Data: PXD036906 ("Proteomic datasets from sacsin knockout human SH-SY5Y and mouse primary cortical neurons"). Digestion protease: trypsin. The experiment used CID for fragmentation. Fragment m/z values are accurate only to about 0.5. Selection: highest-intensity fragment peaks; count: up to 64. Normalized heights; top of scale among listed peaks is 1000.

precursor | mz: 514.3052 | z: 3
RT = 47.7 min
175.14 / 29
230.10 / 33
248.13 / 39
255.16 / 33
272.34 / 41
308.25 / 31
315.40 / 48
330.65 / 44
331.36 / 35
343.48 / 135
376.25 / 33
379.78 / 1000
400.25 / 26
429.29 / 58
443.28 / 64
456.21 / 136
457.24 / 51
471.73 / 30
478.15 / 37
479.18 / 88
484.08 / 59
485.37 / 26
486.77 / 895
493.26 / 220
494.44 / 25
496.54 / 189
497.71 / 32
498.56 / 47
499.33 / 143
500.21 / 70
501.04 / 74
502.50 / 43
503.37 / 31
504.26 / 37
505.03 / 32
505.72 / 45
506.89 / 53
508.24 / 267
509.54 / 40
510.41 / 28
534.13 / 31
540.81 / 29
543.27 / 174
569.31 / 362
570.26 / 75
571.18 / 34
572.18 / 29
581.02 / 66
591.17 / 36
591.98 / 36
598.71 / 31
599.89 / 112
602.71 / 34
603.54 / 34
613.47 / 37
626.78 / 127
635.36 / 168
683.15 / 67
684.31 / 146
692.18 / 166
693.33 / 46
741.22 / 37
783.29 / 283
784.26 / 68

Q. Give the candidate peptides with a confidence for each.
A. (+229.16)-RASVDVDLLAPR, 0.99

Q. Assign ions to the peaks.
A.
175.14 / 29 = y1
230.10 / 33 = unknown
248.13 / 39 = unknown
255.16 / 33 = unknown
272.34 / 41 = unknown
308.25 / 31 = unknown
315.40 / 48 = unknown
330.65 / 44 = unknown
331.36 / 35 = unknown
343.48 / 135 = unknown
376.25 / 33 = unknown
379.78 / 1000 = b5 2+
400.25 / 26 = unknown
429.29 / 58 = unknown
443.28 / 64 = unknown
456.21 / 136 = y4
457.24 / 51 = unknown
471.73 / 30 = unknown
478.15 / 37 = unknown
479.18 / 88 = unknown
484.08 / 59 = unknown
485.37 / 26 = unknown
486.77 / 895 = b7 2+
493.26 / 220 = unknown
494.44 / 25 = unknown
496.54 / 189 = unknown
497.71 / 32 = unknown
498.56 / 47 = unknown
499.33 / 143 = y9 2+
500.21 / 70 = unknown
501.04 / 74 = unknown
502.50 / 43 = unknown
503.37 / 31 = unknown
504.26 / 37 = unknown
505.03 / 32 = unknown
505.72 / 45 = unknown
506.89 / 53 = unknown
508.24 / 267 = precursor-H2O 3+
509.54 / 40 = unknown
510.41 / 28 = unknown
534.13 / 31 = unknown
540.81 / 29 = unknown
543.27 / 174 = b8 2+ or y10 2+
569.31 / 362 = y5
570.26 / 75 = y5 iso1
571.18 / 34 = unknown
572.18 / 29 = unknown
581.02 / 66 = unknown
591.17 / 36 = unknown
591.98 / 36 = unknown
598.71 / 31 = unknown
599.89 / 112 = b9 2+
602.71 / 34 = unknown
603.54 / 34 = unknown
613.47 / 37 = unknown
626.78 / 127 = b10-NH3 2+ or b10-H2O 2+
635.36 / 168 = b10 2+
683.15 / 67 = unknown
684.31 / 146 = y6
692.18 / 166 = unknown
693.33 / 46 = unknown
741.22 / 37 = unknown
783.29 / 283 = y7
784.26 / 68 = y7 iso1

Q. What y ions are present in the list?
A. y1, y4, y5, y6, y7 and y9.